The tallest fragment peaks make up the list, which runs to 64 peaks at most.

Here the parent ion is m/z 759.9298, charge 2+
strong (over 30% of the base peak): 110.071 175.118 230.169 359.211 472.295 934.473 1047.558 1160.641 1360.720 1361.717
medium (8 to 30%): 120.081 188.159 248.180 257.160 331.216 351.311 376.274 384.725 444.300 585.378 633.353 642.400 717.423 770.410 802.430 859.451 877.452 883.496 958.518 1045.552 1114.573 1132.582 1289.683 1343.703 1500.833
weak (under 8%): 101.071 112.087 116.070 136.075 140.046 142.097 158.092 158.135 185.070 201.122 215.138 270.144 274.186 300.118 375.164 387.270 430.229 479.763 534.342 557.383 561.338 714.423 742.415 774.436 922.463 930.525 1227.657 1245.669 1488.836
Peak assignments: 175.118 is y1 +R | 274.186 is y2 +V | 387.270 is y3 +I | 561.338 is y5 +SS | 717.423 is y7 +GV | 877.452 is y8 +C(+57.02) | 934.473 is y9 +G | 1047.558 is y10 +L | 1160.641 is y11 +L | 359.211 is b1 +(+229.16)-E | 472.295 is b2 +L | 585.378 is b3 +L | 642.400 is b4 +G | 802.430 is b5 +C(+57.02) | 859.451 is b6 +G | 958.518 is b7 +V | 1045.552 is b8 +S | 1132.582 is b9 +S | 1245.669 is b10 +I | 158.092 is y1-NH3 | 257.160 is y2-NH3 | 430.229 is y8-H2O++ | 1114.573 is b9-H2O | 1227.657 is b10-H2O | 331.216 is a1 | 444.300 is a2 | 557.383 is a3 | 774.436 is a5 | 930.525 is a7 | 201.122 is int. SI | 112.087 is imm R-NH3 | 230.169 is tag ion
Rank 1: (+229.16)-ELLGC(+57.02)GVSSIVR
How sure: high
Theoretical neutral mass: 1517.8439 Da | Share of listed intensity explained: 59% | Cleavages seen: 11 of 11 | Measured neutral mass: 1517.845 Da

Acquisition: Derived from Nematostella vectensis. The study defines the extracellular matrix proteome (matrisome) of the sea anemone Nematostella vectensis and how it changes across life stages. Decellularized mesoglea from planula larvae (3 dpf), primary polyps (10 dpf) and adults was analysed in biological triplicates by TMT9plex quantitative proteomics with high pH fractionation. The sample: material: decellularized mesoglea (extracellular matrix). The sample was digested using trypsin. Analysis was carried out on Q Exactive.